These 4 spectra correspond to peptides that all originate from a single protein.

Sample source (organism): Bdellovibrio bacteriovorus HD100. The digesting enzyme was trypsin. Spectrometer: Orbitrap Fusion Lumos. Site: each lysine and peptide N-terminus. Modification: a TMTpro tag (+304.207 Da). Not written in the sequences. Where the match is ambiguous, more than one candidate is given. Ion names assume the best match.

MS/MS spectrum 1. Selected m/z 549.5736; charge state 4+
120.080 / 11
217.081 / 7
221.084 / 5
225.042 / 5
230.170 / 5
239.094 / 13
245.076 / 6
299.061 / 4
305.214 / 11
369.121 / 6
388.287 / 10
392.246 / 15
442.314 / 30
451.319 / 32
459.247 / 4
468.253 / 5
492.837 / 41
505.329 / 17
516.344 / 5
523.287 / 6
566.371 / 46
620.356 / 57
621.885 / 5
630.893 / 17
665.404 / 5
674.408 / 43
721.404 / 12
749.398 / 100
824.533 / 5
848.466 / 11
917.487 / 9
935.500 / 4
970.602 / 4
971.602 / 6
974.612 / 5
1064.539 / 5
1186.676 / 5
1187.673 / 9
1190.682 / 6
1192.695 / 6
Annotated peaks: 120.080 is imm. F | 217.081 is int. SE | 245.076 is int. DE | 305.214 is intact tag | 392.246 is b1 | 442.314 is y2++ | 451.319 is y1 | 492.837 is y3++ | 505.329 is b2 | 566.371 is y4++ | 620.356 is b3 | 621.885 is y5-H2O++ | 630.893 is y5++ | 665.404 is y6-H2O++ | 674.408 is y6++ | 721.404 is a4 | 749.398 is b4 | 848.466 is b5 | 917.487 is b6-H2O | 935.500 is b6 | 1064.539 is b7
Likeliest peptide: SLDEVSEFTKK, probability 0.99

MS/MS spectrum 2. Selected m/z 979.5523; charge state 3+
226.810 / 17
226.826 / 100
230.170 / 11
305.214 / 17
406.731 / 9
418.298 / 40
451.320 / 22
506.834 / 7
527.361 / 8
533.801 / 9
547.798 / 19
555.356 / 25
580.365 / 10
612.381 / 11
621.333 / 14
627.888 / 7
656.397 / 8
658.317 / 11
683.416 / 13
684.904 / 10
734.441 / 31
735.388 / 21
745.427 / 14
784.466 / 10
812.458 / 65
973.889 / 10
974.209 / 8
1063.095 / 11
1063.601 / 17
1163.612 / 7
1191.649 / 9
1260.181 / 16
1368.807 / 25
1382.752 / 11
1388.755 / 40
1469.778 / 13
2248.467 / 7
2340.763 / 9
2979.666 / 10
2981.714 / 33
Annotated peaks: 305.214 is intact tag | 406.731 is b5++ | 418.298 is b1 | 451.320 is y1 | 506.834 is y3++ | 527.361 is a2 | 547.798 is b8++ | 555.356 is b2 | 580.365 is y2 | 612.381 is b3 | 621.333 is b9++ | 627.888 is y6++ | 656.397 is y7++ | 658.317 is int. PANFLD | 683.416 is b4 | 684.904 is y8++ | 734.441 is y9++ | 735.388 is b11++ | 784.466 is a5 | 812.458 is b5 | 973.889 is precursor-NH3+++ | 1063.095 is y15++ | 1063.601 is y15++ isotope | 1191.649 is y18++ | 1260.181 is y19++ | 1368.807 is y8 | 1469.778 is b11
Likeliest peptide: LHGAEPANFLDVGGGANKEK, probability 0.99

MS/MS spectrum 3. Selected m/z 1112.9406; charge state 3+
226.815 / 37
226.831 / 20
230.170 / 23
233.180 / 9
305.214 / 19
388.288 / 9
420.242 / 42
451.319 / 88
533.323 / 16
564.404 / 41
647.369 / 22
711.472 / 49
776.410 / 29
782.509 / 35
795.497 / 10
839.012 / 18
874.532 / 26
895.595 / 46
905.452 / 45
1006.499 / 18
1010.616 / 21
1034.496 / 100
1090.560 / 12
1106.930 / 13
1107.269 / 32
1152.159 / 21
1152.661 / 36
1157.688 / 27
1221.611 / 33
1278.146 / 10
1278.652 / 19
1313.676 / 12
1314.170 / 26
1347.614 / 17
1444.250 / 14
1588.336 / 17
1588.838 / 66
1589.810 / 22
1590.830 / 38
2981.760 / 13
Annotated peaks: 305.214 is intact tag | 420.242 is b1 | 451.319 is y1 | 533.323 is b2 | 564.404 is y2 | 647.369 is b3 | 711.472 is y3 | 776.410 is b4 | 782.509 is y4 | 795.497 is y8++ | 839.012 is y9++ | 874.532 is y10++ | 895.595 is y5 | 905.452 is b5 | 1006.499 is a6 | 1010.616 is y6 | 1034.496 is b6 | 1090.560 is b14++ | 1106.930 is precursor-H2O+++ | 1107.269 is precursor-NH3+++ | 1152.159 is y15++ | 1152.661 is y15++ isotope | 1157.688 is y7 | 1221.611 is b16++ | 1278.146 is b17++ | 1278.652 is b17++ isotope | 1313.676 is b18++ | 1314.170 is b18++ isotope | 1347.614 is b9
Likeliest peptide: DLNEEEPSEIEASKFDLAFIK, probability 0.99

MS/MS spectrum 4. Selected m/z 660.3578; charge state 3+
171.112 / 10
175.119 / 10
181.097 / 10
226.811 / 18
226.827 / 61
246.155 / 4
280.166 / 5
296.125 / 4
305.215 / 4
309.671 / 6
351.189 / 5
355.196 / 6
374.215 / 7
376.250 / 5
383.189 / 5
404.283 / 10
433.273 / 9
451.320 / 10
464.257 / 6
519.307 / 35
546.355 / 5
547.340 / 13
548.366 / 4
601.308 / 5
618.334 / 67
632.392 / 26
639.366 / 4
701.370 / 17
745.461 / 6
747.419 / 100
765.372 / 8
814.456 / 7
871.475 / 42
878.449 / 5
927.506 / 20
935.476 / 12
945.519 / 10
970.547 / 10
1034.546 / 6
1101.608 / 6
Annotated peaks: 171.112 is int. GL | 175.119 is y1 | 246.155 is y2 | 305.215 is intact tag | 309.671 is y5++ | 351.189 is y6-CH4SO++ | 355.196 is int. PTVG | 374.215 is y3 | 383.189 is y6++ | 404.283 is b1 | 519.307 is b2 | 601.308 is y5-NH3 | 618.334 is y5 | 632.392 is b3 | 701.370 is y6-CH4SO | 747.419 is b4 | 765.372 is y6 | 814.456 is y7-CH4SO | 871.475 is y8-CH4SO | 878.449 is y7 | 927.506 is b6-H2O | 935.476 is y8 | 945.519 is b6 | 970.547 is y9-CH4SO | 1034.546 is y9 | 1101.608 is b8
Likeliest peptide: VDIDPTVGLM(+15.99)PFQAR, probability 0.99

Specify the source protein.
Succinate--CoA ligase [ADP-forming] subunit beta (sucC, Q6MGW1).

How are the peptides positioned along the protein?
SLDEVSEFTKK (65-75), VDIDPTVGLMPFQAR (147-161), DLNEEEPSEIEASKFDLAFIK (234-254), LHGAEPANFLDVGGGANKEK (278-297).

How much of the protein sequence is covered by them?
67 of 387 amino acid residues (17%).